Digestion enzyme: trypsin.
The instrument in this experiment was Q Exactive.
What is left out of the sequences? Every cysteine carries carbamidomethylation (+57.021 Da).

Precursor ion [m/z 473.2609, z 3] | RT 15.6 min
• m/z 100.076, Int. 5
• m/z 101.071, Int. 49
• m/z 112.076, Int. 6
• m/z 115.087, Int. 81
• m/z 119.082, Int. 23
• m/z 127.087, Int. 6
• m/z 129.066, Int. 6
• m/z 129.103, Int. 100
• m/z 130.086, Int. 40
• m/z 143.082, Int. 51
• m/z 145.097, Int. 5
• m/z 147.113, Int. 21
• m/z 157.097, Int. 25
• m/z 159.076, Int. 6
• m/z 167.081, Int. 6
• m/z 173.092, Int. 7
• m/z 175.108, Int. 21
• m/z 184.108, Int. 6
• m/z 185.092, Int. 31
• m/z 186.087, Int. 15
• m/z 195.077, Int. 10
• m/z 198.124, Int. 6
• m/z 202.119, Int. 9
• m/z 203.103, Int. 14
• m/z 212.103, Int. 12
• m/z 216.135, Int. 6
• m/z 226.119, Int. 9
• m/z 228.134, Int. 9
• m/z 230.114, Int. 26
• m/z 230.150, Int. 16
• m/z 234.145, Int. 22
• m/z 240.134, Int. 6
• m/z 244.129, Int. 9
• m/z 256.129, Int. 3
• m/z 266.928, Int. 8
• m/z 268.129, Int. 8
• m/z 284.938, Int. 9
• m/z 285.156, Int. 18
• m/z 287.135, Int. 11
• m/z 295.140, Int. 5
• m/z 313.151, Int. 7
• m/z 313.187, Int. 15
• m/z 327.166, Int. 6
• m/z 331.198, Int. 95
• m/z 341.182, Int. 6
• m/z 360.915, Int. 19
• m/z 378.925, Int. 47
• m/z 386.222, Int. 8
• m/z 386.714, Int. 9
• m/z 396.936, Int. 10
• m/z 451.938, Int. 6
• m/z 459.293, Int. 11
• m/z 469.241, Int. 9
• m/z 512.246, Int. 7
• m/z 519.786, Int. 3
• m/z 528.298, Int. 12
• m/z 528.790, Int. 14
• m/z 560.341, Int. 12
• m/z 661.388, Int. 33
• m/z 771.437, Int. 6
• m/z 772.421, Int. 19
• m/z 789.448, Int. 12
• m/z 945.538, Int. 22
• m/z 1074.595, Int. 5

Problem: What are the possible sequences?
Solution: AATTQGVQTTKPSK [99%]

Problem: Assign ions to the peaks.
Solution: 147.113 is y1 | 234.145 is y2 | 331.198 is y3 | 459.293 is y4 | 230.150 is y4^2 | 560.341 is y5 | 661.388 is y6 | 789.448 is y7 | 945.538 is y9 | 143.082 is b2 | 244.129 is b3 | 129.103 is y1-H2O | 130.086 is y1-NH3 | 313.187 is y3-H2O | 157.097 is y3-H2O^2 | 771.437 is y7-H2O | 772.421 is y7-NH3 | 386.222 is y7-H2O^2 | 386.714 is y7-NH3^2 | 528.298 is y10-H2O^2 | 528.790 is y10-NH3^2 | 226.119 is b3-H2O | 327.166 is b4-H2O | 512.246 is b6-H2O | 115.087 is a2 | 216.135 is a3 | 145.097 is int(AT-CO) | 167.081 is int(PS-H2O) | 173.092 is int(AT) | 175.108 is int(TT-CO) | 185.092 is int(PS) | 186.087 is int(QG) | 202.119 is int(TQ-CO) | 203.103 is int(TT) | 212.103 is int(TQ-H2O) | 228.134 is int(VQ) | 230.114 is int(TQ) | 285.156 is int(QGV) | 287.135 is int(TQG) | 101.071 is Imm-Q

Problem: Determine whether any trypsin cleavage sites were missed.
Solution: No missed sites.

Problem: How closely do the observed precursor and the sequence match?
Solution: Using the theoretical m/z of 473.2597, one obtains an error of +2.5 ppm.